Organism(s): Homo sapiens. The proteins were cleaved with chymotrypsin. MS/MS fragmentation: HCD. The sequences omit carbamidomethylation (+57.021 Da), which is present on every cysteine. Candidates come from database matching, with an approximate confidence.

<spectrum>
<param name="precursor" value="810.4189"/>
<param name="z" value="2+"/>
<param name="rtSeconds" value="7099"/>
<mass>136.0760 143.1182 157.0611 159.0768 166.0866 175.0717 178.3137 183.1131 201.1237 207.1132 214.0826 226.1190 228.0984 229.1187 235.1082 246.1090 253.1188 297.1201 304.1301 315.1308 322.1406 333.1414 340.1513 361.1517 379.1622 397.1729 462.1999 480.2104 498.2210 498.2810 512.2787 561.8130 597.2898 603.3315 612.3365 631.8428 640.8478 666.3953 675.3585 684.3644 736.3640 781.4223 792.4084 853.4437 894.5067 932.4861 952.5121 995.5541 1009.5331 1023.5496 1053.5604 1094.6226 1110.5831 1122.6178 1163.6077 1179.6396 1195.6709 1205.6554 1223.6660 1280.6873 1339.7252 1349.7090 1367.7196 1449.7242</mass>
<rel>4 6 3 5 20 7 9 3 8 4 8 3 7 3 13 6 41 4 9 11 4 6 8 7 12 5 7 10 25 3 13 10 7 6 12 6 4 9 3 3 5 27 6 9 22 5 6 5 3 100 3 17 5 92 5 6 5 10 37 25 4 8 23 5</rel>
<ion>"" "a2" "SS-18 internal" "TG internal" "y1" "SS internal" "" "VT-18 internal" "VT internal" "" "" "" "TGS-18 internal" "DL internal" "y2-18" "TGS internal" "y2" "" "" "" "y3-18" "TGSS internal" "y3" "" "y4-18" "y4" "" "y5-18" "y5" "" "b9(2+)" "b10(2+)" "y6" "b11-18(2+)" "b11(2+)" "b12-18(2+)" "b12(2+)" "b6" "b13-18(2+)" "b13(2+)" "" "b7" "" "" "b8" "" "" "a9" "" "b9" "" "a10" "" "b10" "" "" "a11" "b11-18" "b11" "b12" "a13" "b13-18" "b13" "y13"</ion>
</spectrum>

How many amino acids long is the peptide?
Peptide length = 15 residues.

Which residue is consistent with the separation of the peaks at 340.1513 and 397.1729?
A gap of 57.0216 fits glycine (G), residue mass 57.0215.

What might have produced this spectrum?
GLPRLEDLEVTGSSF (99%)

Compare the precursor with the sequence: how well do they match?
The m/z calculates to 810.4174, so the error is +1.8 ppm.

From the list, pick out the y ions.
y1, y2, y3, y4, y5, y6 and y13.

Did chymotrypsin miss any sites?
The sequence shows 2: after L5 and L8.